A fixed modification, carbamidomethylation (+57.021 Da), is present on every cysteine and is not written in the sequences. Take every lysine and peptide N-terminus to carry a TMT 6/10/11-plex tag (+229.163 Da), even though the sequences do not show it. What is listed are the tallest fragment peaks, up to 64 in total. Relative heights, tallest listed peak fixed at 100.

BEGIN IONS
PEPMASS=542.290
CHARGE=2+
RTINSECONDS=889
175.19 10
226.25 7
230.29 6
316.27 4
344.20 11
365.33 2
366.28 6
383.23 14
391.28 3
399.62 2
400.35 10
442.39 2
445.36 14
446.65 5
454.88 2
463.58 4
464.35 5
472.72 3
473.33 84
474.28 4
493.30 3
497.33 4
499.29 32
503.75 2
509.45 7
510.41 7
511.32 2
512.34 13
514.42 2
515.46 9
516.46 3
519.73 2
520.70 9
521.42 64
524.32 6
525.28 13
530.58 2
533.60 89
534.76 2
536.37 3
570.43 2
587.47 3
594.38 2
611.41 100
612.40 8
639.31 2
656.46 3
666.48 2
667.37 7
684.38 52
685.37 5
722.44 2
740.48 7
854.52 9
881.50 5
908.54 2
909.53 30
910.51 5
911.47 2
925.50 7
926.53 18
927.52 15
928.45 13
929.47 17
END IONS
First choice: NEPNPQR, probability 90%
Modifications: only the fixed ones
Theoretical neutral mass: 1082.5672 Da
Explained peaks: y1 (175.19) | a1 (316.27) | b1 (344.20) | y3-NH3 (383.23) | y3 (400.35) | a2 (445.36) | b2 (473.33) | b2 isotope (474.28) | y4-NH3 (497.33) | precursor-H2O++ (533.60) | b3 (570.43) | y5-NH3 (594.38) | y5 (611.41) | y5 isotope (612.40) | a4 (656.46) | b4-H2O (666.48) | b4-NH3 (667.37) | b4 (684.38) | b4 isotope (685.37) | y6-H2O (722.44) | y6 (740.48) | a6 (881.50) | b6 (909.53) | b6 isotope (910.51)

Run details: Species sampled: Homo sapiens. The peptides result from digestion with trypsin. Spectra were recorded on Orbitrap Fusion Lumos using CID fragmentation. Fragment m/z values are accurate only to about 0.5.